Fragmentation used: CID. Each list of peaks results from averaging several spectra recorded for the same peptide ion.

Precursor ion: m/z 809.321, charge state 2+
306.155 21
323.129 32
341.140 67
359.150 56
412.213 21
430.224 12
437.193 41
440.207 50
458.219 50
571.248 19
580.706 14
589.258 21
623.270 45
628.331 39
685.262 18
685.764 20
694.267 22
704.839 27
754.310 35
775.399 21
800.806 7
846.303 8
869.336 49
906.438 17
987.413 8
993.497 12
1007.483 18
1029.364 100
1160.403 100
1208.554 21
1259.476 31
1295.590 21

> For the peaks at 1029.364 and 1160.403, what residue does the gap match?
The gap is 131.039, which matches methionine (M), residue mass 131.040.

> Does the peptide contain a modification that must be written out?
Yes. What should be reported: carbamidomethylation on C6.

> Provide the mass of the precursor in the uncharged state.
First m/z − 1.00728, then × 2: 1616.627 Da.

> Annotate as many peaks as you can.
306.155 -> y2; 341.140 -> b3-H2O; 359.150 -> b3; 430.224 -> a4; 437.193 -> y3; 440.207 -> b4-H2O; 458.219 -> b4; 571.248 -> b5-H2O; 580.706 -> y8 2+; 589.258 -> b5; 623.270 -> y4; 685.262 -> y10-H2O 2+; 685.764 -> y10-H2O 2+ M+1; 694.267 -> y10 2+; 754.310 -> y5; 846.303 -> b7-H2O; 869.336 -> y6; 1029.364 -> y7; 1160.403 -> y8; 1259.476 -> y9

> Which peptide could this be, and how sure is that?
  ETQVMC[Carbamidomethyl]DMWMMR [near certain, 99%]

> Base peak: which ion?
The peak at m/z 1029.364 is y7: the last 7 residues (CDMWMMR), charge 1+.

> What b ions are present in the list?
b3, b4 and b5.

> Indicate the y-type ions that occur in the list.
y2, y3, y4, y5, y6, y7, y8, y9 and y10.